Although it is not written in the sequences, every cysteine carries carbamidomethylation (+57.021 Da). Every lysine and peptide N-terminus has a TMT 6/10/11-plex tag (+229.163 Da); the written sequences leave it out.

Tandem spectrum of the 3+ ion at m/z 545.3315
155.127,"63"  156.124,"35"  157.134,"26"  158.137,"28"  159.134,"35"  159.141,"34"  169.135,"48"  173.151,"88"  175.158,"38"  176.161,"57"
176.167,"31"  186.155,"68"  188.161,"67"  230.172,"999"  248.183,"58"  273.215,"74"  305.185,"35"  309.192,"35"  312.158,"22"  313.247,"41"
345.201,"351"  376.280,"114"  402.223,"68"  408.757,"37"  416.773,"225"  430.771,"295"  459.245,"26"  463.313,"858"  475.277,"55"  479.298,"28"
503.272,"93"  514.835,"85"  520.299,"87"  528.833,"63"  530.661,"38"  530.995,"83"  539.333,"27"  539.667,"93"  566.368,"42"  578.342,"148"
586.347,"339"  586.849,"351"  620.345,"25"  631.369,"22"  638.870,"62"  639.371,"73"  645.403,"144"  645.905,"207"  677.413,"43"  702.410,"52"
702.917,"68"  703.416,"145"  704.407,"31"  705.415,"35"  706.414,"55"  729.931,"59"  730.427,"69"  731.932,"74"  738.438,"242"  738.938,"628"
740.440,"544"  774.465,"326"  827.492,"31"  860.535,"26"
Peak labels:
376.28,y1
463.31,y2
578.34,y3
677.41,y4
774.47,y5
566.37,y6²⁺
645.40,y8²⁺
345.20,b1
402.22,b2
503.27,b3
860.54,b4
430.77,b4²⁺
479.30,b5²⁺
528.83,b6²⁺
586.35,b7²⁺
475.28,a3
539.33,p-H2O³⁺
312.16,internal PVD
230.17,tag ion
586.85,b7²⁺ 13C
645.91,y8²⁺ 13C
Candidate sequences:
#1 DGTKPVDSK | very high
PTMs: only the fixed ones; Elemental formula: C63[13C]12H127N14[15N]3O22; Calculated mass: 1632.9655 Da; Precursor error: +4.4 ppm; Species: Desulfitobacterium hafniense; Observed mass: 1632.973 Da

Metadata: The biological source of the sample is Desulfitobacterium hafniense DCB-2. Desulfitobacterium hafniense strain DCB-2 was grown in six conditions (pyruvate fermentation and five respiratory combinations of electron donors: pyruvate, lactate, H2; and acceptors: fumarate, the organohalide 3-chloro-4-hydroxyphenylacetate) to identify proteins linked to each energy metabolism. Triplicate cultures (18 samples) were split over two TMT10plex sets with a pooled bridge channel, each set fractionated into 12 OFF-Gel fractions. Sample details: strain: DCB-2; material: cells; extract: OFF-Gel peptide fraction; fraction: 06. Protease used: trypsin. Tandem mass spectra were obtained on Orbitrap Fusion Lumos by means of HCD fragmentation.